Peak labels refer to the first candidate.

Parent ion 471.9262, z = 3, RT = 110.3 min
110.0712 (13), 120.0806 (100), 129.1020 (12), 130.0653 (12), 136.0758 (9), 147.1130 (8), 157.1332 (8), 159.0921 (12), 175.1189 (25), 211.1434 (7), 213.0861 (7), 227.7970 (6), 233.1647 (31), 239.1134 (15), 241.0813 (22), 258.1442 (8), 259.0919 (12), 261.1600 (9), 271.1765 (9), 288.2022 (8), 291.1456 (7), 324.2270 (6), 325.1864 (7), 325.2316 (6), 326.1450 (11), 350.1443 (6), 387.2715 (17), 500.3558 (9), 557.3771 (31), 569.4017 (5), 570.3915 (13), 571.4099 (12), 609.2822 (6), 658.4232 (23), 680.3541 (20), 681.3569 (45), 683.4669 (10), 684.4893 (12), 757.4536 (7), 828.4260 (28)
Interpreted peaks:
y(1)	175.1189
y(2)	288.2022
y(3)	387.2715
y(4)	500.3558
y(5)	557.3771
y(6)	658.4232
b(2)	239.1134
b(3)	326.1450
b(5)	609.2822
y(2)-NH3	271.1765
H immonium	110.0712
F immonium	120.0806
W immonium	159.0921
Ranked matches:
* THSPWFTGLVLR	99%
Elemental formula: C67H100N18O16 | Theoretical neutral mass: 1412.7565 Da | Species: Mus musculus | Observed mass: 1412.757 Da | Residues whose order the peaks leave open: T1-H2, P4-W5

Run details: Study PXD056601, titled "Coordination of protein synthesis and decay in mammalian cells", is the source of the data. The sample was taken from Mus musculus. Cleavage enzyme: trypsin. Peptides were fragmented with HCD and the spectra were recorded on Orbitrap Exploris 480.